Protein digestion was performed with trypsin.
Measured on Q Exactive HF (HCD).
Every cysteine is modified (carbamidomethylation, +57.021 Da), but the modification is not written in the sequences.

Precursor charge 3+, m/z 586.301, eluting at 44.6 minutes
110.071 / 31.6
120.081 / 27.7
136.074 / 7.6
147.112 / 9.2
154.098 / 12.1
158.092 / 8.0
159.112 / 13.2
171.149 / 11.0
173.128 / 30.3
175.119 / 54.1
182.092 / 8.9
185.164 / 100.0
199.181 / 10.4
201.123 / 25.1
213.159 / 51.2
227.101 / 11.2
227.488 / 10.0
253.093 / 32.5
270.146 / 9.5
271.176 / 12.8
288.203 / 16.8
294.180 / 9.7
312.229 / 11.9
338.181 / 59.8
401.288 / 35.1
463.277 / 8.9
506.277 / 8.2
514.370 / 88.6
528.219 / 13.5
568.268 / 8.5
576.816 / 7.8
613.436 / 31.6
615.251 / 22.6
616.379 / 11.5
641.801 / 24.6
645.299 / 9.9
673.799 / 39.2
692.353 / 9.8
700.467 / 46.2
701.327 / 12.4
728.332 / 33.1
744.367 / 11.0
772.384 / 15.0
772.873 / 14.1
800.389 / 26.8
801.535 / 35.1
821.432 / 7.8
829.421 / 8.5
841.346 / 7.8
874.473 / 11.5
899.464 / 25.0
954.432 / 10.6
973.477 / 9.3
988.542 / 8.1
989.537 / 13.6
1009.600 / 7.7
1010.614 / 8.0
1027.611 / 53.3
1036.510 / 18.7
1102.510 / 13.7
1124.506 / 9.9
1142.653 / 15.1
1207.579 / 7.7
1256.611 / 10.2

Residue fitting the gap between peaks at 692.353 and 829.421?
With a residue mass of 137.059, histidine (H) matches the gap of 137.068.

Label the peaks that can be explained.
175.119 [y1 +R], 506.277 [y4 +LSM], 692.353 [y5 +W], 829.421 [y6 +H], 973.477 [y8 +GS], 1102.510 [y9 +E], 673.799 [y11++ +PM(+15.99)], 772.873 [y13++ +VV], 213.159 [b2 +VL], 312.229 [b3 +V], 158.092 [y1-NH3], 641.801 [y11-CH4SO++], 185.164 [a2], 110.071 [imm(H)]

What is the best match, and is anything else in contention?
VLVVPM(+15.99)EGSHWLSMR (confidence 0.99)
Likely also present: LSFQHDPETSVLILR, 3+, precursor 585.65. Ions: 201.123 [b2], 288.203 [y2], 401.288 [y3], 514.370 [y4], 728.332 [b6], 954.432 [b8], 1027.611 [y9]